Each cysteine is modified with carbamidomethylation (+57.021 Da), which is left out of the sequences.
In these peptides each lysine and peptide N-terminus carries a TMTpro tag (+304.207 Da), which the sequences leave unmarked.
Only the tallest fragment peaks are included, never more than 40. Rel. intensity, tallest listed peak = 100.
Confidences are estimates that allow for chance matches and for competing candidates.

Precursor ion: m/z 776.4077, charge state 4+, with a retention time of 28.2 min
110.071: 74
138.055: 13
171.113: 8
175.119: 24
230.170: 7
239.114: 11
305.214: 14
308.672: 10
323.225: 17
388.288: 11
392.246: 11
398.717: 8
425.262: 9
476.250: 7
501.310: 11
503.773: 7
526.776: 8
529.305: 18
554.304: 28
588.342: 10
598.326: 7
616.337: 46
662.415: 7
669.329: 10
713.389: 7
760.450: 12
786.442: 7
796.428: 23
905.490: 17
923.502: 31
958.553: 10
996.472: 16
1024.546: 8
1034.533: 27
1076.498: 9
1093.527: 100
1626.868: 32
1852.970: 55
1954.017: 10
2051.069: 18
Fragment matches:
175.119  y1 +R
425.262  y3 +LH
554.304  y4 +E
669.329  y5 +D
996.472  y8 +PTE
1093.527  y9 +P
1626.868  y11 +TK
1852.970  y13 +PE
1954.017  y14 +T
2051.069  y15 +P
392.246  b1 +S
529.305  b2 +H
616.337  b3 +S
308.672  b3^2
713.389  b4 +P
476.250  b6^2 +TH
526.776  b7^2 +T
1076.498  y9-17
598.326  b3-18
796.428  b5-18
398.717  b5-18^2
1034.533  b7-18
501.310  a2
588.342  a3
239.114  internal TH
760.450  internal PETK
958.553  internal PTPETK
110.071  imm. H
305.214  intact tag
Top hit: SHSPTHTPTPETKPPTEDELHR - 99%
Molecular formula: C122[13C]14H214N34[15N]4O44; Mass error: -0.3 ppm; Cleavages seen: 15 of 21; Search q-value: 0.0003; Species: Rattus norvegicus; Precursor neutral mass: 3101.602 Da; Order taken from the database: T5-H6, P10-E11, T12-K13, P15-E17, L20-H21

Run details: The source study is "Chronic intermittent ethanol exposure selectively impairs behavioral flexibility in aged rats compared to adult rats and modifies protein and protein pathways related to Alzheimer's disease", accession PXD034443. Material from Rattus norvegicus was analysed. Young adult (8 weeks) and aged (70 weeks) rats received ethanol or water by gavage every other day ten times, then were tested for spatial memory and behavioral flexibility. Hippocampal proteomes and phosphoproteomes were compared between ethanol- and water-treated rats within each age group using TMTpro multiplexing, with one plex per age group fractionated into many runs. Recorded for this sample: material: hippocampus; time: young adult (8 weeks old at start); tmt mix: ethanol gavage and water gavage rats; fraction: 15. The peptides result from digestion with trypsin. The mass spectrometer was Q Exactive HF.